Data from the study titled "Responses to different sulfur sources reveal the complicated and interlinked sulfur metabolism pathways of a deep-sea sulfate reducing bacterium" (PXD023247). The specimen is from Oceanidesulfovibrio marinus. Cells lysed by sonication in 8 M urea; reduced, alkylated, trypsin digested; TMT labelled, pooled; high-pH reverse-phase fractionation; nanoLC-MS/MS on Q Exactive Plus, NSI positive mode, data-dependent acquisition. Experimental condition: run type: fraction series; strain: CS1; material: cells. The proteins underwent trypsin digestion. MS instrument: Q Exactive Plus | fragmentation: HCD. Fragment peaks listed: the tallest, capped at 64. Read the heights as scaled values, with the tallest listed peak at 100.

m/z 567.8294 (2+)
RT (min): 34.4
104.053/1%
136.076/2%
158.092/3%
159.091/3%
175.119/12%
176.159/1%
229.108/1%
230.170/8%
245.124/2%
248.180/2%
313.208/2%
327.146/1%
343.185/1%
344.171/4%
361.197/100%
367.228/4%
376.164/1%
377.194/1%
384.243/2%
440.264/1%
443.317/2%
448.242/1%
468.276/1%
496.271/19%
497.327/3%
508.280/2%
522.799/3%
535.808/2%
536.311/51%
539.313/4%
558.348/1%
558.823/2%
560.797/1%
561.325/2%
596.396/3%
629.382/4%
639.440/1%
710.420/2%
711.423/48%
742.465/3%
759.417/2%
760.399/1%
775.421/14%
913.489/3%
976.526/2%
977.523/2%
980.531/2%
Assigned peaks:
m/z 104.053: Imm-M
m/z 158.092: y(1)-NH3+
m/z 175.119: y(1)+
m/z 230.170: whole tag
m/z 245.124: y(2)-NH3+
m/z 376.164: y(3)-NH3+
m/z 558.348: b(4)+
m/z 558.823: prec-H2O++
m/z 629.382: b(5)+
m/z 742.465: b(6)+
Proposed peptide: (tmt)-GSLAAIMSR - 0.90
PTMs: a TMT 6/10/11-plex tag on the N-terminus; Formula: C45[13C]4H88N13[15N]O14S; Bond coverage: 4 of 8; Observed mass: 1133.644 Da